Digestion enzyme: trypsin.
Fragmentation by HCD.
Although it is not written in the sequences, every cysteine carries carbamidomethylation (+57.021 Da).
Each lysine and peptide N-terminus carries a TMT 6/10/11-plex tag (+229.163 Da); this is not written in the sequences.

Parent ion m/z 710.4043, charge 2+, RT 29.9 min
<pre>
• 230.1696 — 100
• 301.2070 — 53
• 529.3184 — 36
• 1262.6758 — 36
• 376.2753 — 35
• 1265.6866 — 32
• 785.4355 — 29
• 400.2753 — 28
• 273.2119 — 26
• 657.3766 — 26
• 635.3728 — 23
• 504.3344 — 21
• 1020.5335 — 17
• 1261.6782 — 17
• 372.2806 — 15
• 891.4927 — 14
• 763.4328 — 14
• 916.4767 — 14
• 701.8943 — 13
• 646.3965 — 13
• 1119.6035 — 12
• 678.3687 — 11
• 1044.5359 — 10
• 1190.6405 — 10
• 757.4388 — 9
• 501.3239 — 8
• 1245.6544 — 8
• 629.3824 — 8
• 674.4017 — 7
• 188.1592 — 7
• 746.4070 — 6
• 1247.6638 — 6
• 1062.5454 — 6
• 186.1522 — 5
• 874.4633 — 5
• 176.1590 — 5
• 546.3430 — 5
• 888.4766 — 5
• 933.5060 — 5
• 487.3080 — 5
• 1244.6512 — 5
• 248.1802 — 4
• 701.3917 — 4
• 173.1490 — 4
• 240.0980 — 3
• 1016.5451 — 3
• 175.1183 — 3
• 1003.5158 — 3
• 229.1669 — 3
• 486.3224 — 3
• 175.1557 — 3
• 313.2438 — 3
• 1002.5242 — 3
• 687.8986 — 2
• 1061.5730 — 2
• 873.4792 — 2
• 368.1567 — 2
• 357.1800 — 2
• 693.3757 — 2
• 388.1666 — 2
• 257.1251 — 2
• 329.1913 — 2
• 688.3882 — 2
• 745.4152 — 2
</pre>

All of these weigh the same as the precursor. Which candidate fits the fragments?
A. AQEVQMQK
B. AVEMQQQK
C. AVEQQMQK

Best fit: C

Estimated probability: 0.99
Annotation:
m/z 230.1696: whole tag
m/z 257.1251: internal QQ
m/z 273.2119: a1
m/z 301.2070: b1
m/z 372.2806: a2
m/z 376.2753: y1
m/z 388.1666: internal QQM
m/z 400.2753: b2
m/z 486.3224: y2-H2O
m/z 487.3080: y2-NH3
m/z 501.3239: a3
m/z 504.3344: y2
m/z 529.3184: b3
m/z 629.3824: a4
m/z 635.3728: y3
m/z 657.3766: b4
m/z 701.8943: precursor-NH3++
m/z 746.4070: y4-NH3
m/z 757.4388: a5
m/z 763.4328: y4
m/z 785.4355: b5
m/z 874.4633: y5-NH3
m/z 888.4766: a6
m/z 891.4927: y5
m/z 916.4767: b6
m/z 1002.5242: y6-H2O
m/z 1003.5158: y6-NH3
m/z 1016.5451: a7
m/z 1020.5335: y6
m/z 1044.5359: b7
m/z 1119.6035: y7